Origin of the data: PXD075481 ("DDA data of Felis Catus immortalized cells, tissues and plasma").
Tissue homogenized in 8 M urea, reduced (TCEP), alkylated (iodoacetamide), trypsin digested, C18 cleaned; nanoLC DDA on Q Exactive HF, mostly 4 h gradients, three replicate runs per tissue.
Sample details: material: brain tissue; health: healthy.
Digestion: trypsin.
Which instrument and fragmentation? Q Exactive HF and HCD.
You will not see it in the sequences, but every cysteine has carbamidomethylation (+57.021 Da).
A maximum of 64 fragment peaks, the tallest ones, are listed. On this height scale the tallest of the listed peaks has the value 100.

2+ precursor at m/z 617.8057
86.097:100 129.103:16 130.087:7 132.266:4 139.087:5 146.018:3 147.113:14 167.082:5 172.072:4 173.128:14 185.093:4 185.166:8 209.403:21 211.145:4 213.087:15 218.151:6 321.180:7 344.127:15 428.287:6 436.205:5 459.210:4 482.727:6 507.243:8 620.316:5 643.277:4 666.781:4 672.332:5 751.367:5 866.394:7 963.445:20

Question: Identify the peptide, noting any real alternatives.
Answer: GTIPDMIADSSK (prob. 0.99)

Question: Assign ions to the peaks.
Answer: 86.097 immonium L/I, 129.103 y1-H2O, 130.087 y1-NH3, 147.113 y1, 185.093 int. PD-CO, 211.145 int. IP, 213.087 int. PD, 321.180 y3, 344.127 int. PDM, 436.205 y4, 507.243 y5, 643.277 int. PDMIAD, 751.367 y7, 866.394 y8, 963.445 y9

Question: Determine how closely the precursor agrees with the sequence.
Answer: Compared with the calculated m/z (617.8028), the error amounts to +4.6 ppm.

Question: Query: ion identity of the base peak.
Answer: The peak at m/z 86.097 is immonium L/I: the immonium ion of leucine or isoleucine.

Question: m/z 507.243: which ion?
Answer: Ion y5 is the peak at m/z 507.243: the last 5 residues (ADSSK), charge 1+.

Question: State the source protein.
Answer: NEDD8-activating enzyme E1 regulatory subunit (NAE1, A0ABI7W4F6), residues 307 to 318.